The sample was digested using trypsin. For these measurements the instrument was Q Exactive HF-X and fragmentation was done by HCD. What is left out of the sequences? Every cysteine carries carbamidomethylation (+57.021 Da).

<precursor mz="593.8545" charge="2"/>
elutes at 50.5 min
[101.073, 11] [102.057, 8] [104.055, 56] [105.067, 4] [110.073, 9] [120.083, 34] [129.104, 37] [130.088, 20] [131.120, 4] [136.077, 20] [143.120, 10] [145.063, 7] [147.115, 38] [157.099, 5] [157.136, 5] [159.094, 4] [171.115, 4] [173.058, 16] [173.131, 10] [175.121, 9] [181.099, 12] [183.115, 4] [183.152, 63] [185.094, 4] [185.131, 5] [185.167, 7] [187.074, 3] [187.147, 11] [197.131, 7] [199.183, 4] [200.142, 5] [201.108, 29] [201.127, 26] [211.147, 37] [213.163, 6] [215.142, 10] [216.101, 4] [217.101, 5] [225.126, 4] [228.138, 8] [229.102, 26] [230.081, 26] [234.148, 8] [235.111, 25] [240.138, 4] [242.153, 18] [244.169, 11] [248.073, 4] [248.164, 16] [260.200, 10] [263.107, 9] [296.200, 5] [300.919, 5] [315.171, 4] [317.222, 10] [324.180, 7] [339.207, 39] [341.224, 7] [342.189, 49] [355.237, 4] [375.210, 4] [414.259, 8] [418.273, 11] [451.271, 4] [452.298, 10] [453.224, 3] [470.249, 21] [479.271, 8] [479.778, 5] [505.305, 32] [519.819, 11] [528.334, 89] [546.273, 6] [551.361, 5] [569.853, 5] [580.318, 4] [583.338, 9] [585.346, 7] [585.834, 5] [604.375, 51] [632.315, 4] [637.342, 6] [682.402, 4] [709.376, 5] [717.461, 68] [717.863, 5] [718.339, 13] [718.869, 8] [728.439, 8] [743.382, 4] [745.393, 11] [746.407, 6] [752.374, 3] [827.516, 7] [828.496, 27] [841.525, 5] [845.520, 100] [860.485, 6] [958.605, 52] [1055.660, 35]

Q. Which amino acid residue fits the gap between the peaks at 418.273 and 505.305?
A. Gap: 87.032 | Match: serine (S) | Residue mass: 87.032

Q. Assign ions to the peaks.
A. 101.07 [Imm-Q]; 104.06 [Imm-M]; 129.10 [y1-H2O]; 130.09 [y1-NH3]; 143.12 [internal GL-CO]; 147.12 [y1]; 171.12 [internal GL]; 183.15 [internal PI-CO]; 185.17 [internal IV-CO]; 201.11 [a2]; 211.15 [internal PI]; 213.16 [internal IV]; 229.10 [b2]; 242.15 [internal IQ]; 260.20 [y2]; 317.22 [y3]; 324.18 [b3-H2O]; 339.21 [internal PIQ]; 341.22 [internal QIV]; 342.19 [b3]; 355.24 [internal IQI]; 414.26 [y8-H2O(2+)]; 418.27 [y4]; 453.22 [b4-NH3]; 470.25 [b4]; 505.31 [y5]; 519.82 [y10-NH3(2+)]; 528.33 [y10(2+)]; 551.36 [internal PIQIV]; 583.34 [b5]; 585.35 [precursor-NH3(2+)]; 604.38 [y6]; 682.40 [b6]; 717.46 [y7]; 827.52 [y8-H2O]; 828.50 [y8-NH3]; 845.52 [y8]; 958.61 [y9]; 1055.66 [y10]

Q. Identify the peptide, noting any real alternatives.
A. MPIQIVSTGLK, 99%

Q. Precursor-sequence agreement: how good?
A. +12.9 ppm, based on a calculated m/z of 593.8468.

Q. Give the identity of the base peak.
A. Identity of m/z 845.520: y8 - the last 8 residues (QIVSTGLK), charge 1+.

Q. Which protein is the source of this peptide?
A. PhzF family phenazine biosynthesis protein (MX635_08925, A0AAW8R9S0, Carnobacterium divergens), residues 144 to 154 (other genes whose proteins hold it: 1).

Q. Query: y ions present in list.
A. y1, y2, y3, y4, y5, y6, y7, y8, y9 and y10.